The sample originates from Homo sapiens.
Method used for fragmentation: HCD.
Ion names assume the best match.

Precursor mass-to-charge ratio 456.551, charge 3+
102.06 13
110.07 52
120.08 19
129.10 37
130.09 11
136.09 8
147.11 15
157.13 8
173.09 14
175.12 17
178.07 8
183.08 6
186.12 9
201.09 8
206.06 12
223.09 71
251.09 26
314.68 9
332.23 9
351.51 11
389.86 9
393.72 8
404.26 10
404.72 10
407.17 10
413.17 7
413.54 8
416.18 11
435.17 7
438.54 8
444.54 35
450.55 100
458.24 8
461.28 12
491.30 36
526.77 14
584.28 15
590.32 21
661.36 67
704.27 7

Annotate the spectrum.
* 175.12 = y1
* 404.26 = y3
* 491.30 = y4
* 314.68 = y5^2
* 393.72 = y7^2
* 458.24 = y8^2
* 526.77 = y9^2
* 351.51 = y9^3
* 584.28 = y10^2
* 389.86 = y10^3
* 413.54 = y11^3
* 201.09 = b2
* 183.08 = b2-18
* 435.17 = b4-18
* 102.06 = a1
* 173.09 = a2
* 450.55 = parent-18^3
* 110.07 = H immonium

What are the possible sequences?
1) EADHEGTHSTKR (near certain, 99%)